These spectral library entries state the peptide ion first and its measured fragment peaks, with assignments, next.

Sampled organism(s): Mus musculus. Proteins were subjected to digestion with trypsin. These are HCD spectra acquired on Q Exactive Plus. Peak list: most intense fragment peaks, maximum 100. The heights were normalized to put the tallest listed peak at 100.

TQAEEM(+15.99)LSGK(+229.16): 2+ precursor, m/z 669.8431
520.329 / 100 = y_3
230.114 / 82 = b_2
433.297 / 62 = y_2
633.413 / 47 = y_4
230.170 / 46 = tag ion
119.082 / 41
301.151 / 31 = b_3
716.450 / 28 = y_5-CH4SO
195.077 / 24
845.493 / 21 = y_6-CH4SO
376.276 / 19 = y_1
1045.572 / 17 = y_8-CH4SO
201.087 / 15 = AE internal
110.071 / 14
974.535 / 13 = y_7-CH4SO
249.098 / 13
175.119 / 12
388.118 / 12 = EEM(+15.99)-H2O internal
780.446 / 11 = y_5
213.087 / 10 = b_2-NH3
212.103 / 10 = b_2-H2O
330.130 / 10 = AEE internal
277.085 / 9 = EM(+15.99) internal
259.075 / 9 = EM(+15.99)-H2O internal
925.955 / 9
274.188 / 8
136.076 / 8
221.103 / 8
173.092 / 8 = AE-CO internal
430.194 / 7 = b_4
259.943 / 6
909.491 / 6 = y_6
827.484 / 6
283.140 / 6 = b_3-H2O
560.279 / 6
284.124 / 6 = b_3-NH3
477.164 / 6 = AEEM(+15.99) internal
259.092 / 6 = EE internal
245.181 / 6
1109.572 / 5 = y_8
202.119 / 5 = a_2
406.127 / 5 = EEM(+15.99) internal
158.092 / 5
102.055 / 5 = immonium E
266.113 / 5
155.082 / 5
233.132 / 4 = M(+15.99)L-CO internal
156.077 / 4
262.184 / 4
502.319 / 4 = y_3-H2O
101.071 / 4 = immonium Q
186.087 / 4
176.160 / 4
241.082 / 4 = EE-H2O internal
1038.532 / 4 = y_7
183.077 / 4 = AE-H2O internal
185.092 / 4
413.167 / 4 = b_4-NH3
395.156 / 4
377.146 / 4
178.050 / 4
215.045 / 4
637.843 / 4 = p-CH4SO++
188.160 / 3
261.126 / 3 = M(+15.99)L internal
248.103 / 3
196.061 / 3
513.278 / 3
263.191 / 3
312.120 / 3 = AEE-H2O internal
200.103 / 3 = QA internal
412.185 / 3 = b_4-H2O
175.156 / 3
956.523 / 3
169.060 / 3
296.123 / 3
541.224 / 3 = b_5-H2O
925.456 / 3
408.171 / 3
759.456 / 3
182.092 / 3
289.161 / 3
246.155 / 3
372.158 / 3
255.144 / 2
523.291 / 2
119.086 / 2
240.097 / 2
659.347 / 2
329.144 / 2 = QAE internal
349.149 / 2
261.937 / 2
506.189 / 2
689.426 / 2
610.314 / 2 = y_9-H2O++
891.482 / 2 = y_6-H2O
615.403 / 2 = y_4-H2O
324.119 / 2
166.052 / 2
223.070 / 2
Estimated confidence: firm

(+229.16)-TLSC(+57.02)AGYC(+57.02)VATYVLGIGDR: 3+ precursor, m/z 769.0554
136.076 / 100 = immonium Y
819.422 / 47 = b_6
175.119 / 34 = y_1
517.273 / 27 = y_5
133.043 / 24 = immonium C(cam)
982.485 / 17 = b_7
762.401 / 17 = b_5
630.357 / 16 = y_6
1064.572 / 15 = y_10
691.364 / 15 = b_4
230.170 / 13 = tag ion
729.425 / 13 = y_7
993.536 / 11 = y_9
1051.507 / 11
347.167 / 11 = y_3
892.487 / 11 = y_8
248.181 / 10
110.072 / 10
444.301 / 9 = b_2
290.113 / 9
232.111 / 9 = C(+57.02)V-CO internal
336.200 / 8
1142.517 / 8 = b_8
491.747 / 7
600.355 / 7
410.215 / 7
531.333 / 7 = b_3
954.491 / 7 = a_7
158.092 / 7 = y_1-NH3
330.141 / 7 = y_3-NH3
260.106 / 6 = C(+57.02)V internal
526.258 / 6
331.218 / 5 = b_1
119.049 / 5
237.123 / 5 = TY-CO internal
1163.642 / 5 = y_11
460.251 / 5 = y_4
193.097 / 5 = GY-CO internal
265.118 / 5 = TY internal
233.092 / 5
254.150 / 5
381.704 / 5
541.338 / 5
318.144 / 4 = ATY-H2O internal
120.081 / 4
496.272 / 4
235.144 / 4 = YV-CO internal
500.245 / 4 = y_5-NH3
337.180 / 3
376.276 / 3
116.017 / 3
181.097 / 3
143.118 / 3 = VA-CO internal
663.370 / 3 = a_4
290.146 / 3 = y_2
734.406 / 3 = a_5
291.676 / 3
1114.519 / 3 = a_8
109.076 / 3
575.793 / 3
171.113 / 3 = VA internal
1323.669 / 3 = y_12
659.334 / 3
1046.561 / 3 = y_10-H2O
572.264 / 3
513.323 / 3 = b_3-H2O
115.087 / 2
263.139 / 2 = YV internal
273.119 / 2 = y_2-NH3
367.229 / 2
414.180 / 2
1395.652 / 2 = b_11-H2O
173.092 / 2 = AT internal
364.186 / 2 = TYV internal
861.469 / 2
116.071 / 2
221.092 / 2 = GY internal
184.072 / 2
772.415 / 2
571.761 / 2
336.155 / 2 = ATY internal
1241.581 / 2 = b_9
141.102 / 2
324.101 / 2 = YC(+57.02) internal
176.160 / 2
159.091 / 2
1081.666 / 2
443.225 / 2 = y_4-NH3
112.087 / 2 = immonium R-NH3
247.108 / 2 = TY-H2O internal
361.151 / 2 = LSC(+57.02) internal
312.130 / 2
673.353 / 2 = b_4-H2O
215.085 / 2
316.174 / 2
1034.584 / 2
477.749 / 2
315.178 / 2
183.149 / 2
167.093 / 1
Estimated confidence: firm